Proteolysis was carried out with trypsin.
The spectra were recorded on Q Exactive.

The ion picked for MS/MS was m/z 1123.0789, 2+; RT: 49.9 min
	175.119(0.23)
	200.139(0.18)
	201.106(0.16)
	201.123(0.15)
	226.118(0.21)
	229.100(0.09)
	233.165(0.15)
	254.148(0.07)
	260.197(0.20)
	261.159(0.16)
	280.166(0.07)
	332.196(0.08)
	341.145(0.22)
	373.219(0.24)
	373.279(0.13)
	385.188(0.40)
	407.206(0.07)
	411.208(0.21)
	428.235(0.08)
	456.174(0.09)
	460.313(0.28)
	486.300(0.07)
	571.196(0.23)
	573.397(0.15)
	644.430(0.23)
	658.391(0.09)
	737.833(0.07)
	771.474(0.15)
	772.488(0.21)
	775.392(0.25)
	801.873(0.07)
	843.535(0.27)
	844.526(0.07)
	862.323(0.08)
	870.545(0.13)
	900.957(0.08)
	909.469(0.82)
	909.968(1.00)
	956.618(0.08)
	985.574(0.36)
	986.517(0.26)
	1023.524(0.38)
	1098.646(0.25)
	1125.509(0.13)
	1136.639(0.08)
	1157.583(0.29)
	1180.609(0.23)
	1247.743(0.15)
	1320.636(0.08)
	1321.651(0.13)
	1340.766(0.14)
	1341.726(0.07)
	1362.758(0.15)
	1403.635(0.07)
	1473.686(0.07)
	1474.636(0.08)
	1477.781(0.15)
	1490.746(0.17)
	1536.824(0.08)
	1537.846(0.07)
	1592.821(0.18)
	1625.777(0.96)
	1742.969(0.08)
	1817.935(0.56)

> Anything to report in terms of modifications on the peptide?
No.

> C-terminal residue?
That is lysine (K).

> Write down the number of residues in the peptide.
20 residues long.

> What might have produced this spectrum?
AKPMPQDDDYQLAQALSLLK, probability 0.99

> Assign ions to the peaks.
260.197 y2, 373.279 y3, 460.313 y4, 573.397 y5, 644.430 y6, 772.488 y7, 843.535 y8, 956.618 y9, 1247.743 y11, 1362.758 y12, 1477.781 y13, 1592.821 y14, 1817.935 y16, 909.469 y16++, 1023.524 y18++, 200.139 b2, 428.235 b4, 1473.686 b13, 900.957 y16-NH3++, 280.166 b3-NH3, 411.208 b4-NH3, 341.145 internal-PQD, 456.174 internal-PQDD, 571.196 internal-PQDDD, 909.968 y16++ M+1

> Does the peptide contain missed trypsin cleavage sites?
None.

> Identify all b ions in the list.
b2, b4 and b13.

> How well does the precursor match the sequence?
Calculation gives m/z 1123.0803, hence an error of -1.2 ppm.